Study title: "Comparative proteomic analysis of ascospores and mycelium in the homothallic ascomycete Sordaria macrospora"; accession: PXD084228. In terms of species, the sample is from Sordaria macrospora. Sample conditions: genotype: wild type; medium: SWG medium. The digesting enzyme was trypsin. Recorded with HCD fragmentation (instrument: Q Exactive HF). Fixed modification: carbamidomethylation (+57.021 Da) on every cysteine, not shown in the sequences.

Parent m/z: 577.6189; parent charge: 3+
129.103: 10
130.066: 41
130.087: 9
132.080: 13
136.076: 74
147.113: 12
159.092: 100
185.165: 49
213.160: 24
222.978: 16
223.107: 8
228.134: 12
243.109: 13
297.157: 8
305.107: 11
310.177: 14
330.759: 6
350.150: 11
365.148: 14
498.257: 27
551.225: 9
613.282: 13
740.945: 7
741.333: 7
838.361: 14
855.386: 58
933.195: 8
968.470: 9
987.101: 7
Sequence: VLNSYWINQDSTYK - 99%
Formula: C79H115N19O25 | Precursor error: +2.1 ppm | Intensity explained: 78% | From protein: Ribosomal protein L15 (SMACR_02458, A0A8S8ZS62) | Organism: Sordaria macrospora | Precursor neutral mass: 1729.835 Da | Order not shown by the fragments: V1-L2, N3-W6, N8-Q9, S11-T12
What each peak is: 129.103 (y1-H2O), 130.087 (y1-NH3), 136.076 (imm. Y), 147.113 (y1), 159.092 (imm. W), 185.165 (a2), 213.160 (b2), 228.134 (int(LN)), 243.109 (int(NQ)), 310.177 (y2), 350.150 (int(YW)), 365.148 (int(NSY)), 498.257 (y4), 551.225 (int(NSYW)), 613.282 (y5), 838.361 (y7-NH3), 855.386 (y7), 968.470 (y8)